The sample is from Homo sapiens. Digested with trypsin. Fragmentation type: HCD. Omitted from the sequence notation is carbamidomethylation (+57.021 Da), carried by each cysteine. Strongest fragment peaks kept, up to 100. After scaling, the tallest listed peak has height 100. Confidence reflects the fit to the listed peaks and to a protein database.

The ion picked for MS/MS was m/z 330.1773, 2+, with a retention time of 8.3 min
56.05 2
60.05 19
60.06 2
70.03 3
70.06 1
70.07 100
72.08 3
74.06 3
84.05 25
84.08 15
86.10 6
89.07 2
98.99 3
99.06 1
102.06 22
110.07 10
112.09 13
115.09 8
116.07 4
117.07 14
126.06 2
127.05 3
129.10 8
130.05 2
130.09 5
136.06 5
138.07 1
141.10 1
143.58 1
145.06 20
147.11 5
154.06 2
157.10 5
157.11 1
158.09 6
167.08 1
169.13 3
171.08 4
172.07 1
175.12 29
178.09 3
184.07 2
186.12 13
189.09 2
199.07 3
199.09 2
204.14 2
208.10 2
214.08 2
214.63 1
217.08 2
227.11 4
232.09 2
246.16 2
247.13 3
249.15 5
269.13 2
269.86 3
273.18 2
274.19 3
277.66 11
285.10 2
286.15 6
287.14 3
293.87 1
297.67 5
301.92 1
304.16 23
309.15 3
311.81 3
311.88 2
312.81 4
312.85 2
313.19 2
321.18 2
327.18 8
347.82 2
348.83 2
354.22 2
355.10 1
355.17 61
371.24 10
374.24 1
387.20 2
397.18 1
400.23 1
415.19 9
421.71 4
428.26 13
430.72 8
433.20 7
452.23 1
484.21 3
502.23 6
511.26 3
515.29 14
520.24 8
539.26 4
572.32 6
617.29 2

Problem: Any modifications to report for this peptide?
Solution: The answer is no.

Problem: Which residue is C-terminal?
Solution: Arginine [R].

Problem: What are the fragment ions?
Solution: y1 +R at 175.12, y2 +V at 274.19, y3 +P at 371.24, y4 +G at 428.26, y4²⁺ at 214.63, y5 +S at 515.29, y6 +G at 572.32, b2 +SG at 145.06, b3 +S at 232.09, y1-H2O at 157.11, y1-NH3 at 158.09, y3-NH3 at 354.22, y5-H2O²⁺ at 249.15, y6-H2O²⁺ at 277.66, b2-H2O at 127.05, b3-H2O at 214.08, a1 at 60.05, a2 at 117.07, p-H2O²⁺ at 321.18, imm. P at 70.07, imm. V at 72.08, imm. R-NH3 at 112.09

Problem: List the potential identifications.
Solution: SGSGPVR (99%)

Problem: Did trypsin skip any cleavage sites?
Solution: There are none.

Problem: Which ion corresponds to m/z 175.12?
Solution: The ion y1 accounts for m/z 175.12: the last residue (R), charge 1+.

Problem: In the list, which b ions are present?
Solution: b2 and b3.

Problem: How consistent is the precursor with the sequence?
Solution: Error +0.3 ppm vs. calculated m/z 330.1772.